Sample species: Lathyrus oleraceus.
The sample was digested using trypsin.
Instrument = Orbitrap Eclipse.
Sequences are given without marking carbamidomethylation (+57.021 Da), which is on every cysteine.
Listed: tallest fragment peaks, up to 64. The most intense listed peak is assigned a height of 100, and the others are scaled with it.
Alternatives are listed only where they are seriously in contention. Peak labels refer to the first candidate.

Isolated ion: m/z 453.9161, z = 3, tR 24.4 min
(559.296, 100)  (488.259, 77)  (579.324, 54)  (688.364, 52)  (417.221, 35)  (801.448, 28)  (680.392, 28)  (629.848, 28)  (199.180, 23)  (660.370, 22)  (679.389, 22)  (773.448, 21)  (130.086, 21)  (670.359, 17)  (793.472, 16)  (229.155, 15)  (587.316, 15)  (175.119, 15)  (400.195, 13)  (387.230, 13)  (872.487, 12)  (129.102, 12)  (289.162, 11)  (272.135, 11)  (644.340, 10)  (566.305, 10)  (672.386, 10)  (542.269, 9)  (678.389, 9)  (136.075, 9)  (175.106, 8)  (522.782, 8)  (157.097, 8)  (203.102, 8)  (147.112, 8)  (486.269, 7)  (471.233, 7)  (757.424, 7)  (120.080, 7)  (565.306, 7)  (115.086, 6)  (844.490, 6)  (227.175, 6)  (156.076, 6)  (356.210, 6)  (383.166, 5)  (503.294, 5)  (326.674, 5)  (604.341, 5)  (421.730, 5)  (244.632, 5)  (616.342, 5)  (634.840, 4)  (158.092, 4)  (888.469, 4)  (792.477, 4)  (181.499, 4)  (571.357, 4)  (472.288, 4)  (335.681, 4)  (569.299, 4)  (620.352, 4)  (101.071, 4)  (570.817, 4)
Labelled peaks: [(101.071, "Imm-Q"), (158.092, "y1-NH3"), (175.106, "a2"), (175.119, "y1"), (203.102, "b2"), (244.632, "y4²⁺"), (272.135, "y2-NH3"), (289.162, "y2"), (335.681, "b6-H2O²⁺"), (400.195, "y3-NH3"), (417.221, "y3"), (471.233, "y4-NH3"), (472.288, "b4"), (486.269, "int(TIRD)"), (488.259, "y4"), (522.782, "y9²⁺"), (542.269, "y5-NH3"), (559.296, "y5"), (579.324, "y10²⁺"), (587.316, "b5"), (629.848, "y11²⁺"), (660.370, "a6"), (670.359, "b6-H2O"), (672.386, "y6"), (688.364, "b6"), (773.448, "a7"), (801.448, "b7"), (844.490, "a8"), (872.487, "b8")]
Putative peptide: TTIRDTLAAQNR
Match confidence: very strong, 99%
Modified residues: none
Chemical formula: C55H98N20O20
Calculated mass: 1358.7266 Da
Precursor mass error: -0.1 ppm
Intensity explained: 66%
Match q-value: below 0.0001
Taxon: Pisum sativum
Order not shown by the fragments: none